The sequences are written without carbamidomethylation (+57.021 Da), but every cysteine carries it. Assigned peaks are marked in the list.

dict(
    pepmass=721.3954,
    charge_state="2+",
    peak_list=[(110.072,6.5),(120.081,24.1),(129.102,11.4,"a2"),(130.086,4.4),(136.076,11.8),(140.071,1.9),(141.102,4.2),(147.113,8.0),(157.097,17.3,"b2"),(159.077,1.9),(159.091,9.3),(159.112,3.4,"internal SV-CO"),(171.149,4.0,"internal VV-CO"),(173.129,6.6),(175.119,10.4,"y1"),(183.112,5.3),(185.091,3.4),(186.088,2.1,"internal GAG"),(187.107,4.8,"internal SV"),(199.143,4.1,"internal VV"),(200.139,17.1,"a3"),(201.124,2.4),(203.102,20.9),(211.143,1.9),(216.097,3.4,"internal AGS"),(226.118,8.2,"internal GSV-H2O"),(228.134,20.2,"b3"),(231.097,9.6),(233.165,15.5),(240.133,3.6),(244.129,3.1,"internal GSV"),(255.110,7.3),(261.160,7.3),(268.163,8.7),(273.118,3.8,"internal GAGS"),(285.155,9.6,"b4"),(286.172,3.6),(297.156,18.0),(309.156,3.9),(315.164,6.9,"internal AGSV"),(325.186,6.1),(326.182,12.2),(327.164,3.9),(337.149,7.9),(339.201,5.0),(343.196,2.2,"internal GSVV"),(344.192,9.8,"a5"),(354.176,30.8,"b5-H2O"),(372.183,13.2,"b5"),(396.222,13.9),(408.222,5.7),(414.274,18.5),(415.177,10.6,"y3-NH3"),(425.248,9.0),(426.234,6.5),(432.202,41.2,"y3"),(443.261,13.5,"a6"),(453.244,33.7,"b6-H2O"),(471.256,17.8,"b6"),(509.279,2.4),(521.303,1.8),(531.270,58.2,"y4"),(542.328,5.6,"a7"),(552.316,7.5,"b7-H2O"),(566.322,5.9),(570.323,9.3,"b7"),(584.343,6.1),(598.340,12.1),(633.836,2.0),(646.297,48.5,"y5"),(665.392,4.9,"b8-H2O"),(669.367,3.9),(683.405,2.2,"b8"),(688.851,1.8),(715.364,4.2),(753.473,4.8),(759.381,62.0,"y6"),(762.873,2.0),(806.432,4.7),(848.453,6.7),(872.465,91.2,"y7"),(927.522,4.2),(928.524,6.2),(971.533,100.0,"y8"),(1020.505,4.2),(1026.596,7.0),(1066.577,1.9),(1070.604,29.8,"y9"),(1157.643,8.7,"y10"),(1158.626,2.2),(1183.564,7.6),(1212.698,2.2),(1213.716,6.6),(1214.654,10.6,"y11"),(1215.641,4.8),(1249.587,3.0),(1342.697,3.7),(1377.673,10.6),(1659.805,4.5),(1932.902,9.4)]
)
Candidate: VGAGSVVLIDVPCR (almost certain, 99%)
PTMs: only the fixed ones; Matched intensity: 64%; Cleavages seen: 11 of 13; Observed mass: 1440.776 Da; Order not fixed by the main ion series: V1-G2, P12-C13

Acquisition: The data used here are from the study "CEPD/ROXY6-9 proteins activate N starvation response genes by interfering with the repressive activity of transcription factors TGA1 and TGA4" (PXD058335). This sample is of Arabidopsis thaliana origin. Experimental condition: strain: Col-0; material: root; treatment: biotin 150 µM, 1 h; extract: streptavidin pull-down of biotinylated proteins. Proteins were subjected to digestion with trypsin. The spectra were recorded on Q Exactive HF. The software merged each recognised isotope cluster into one peak at charge 1.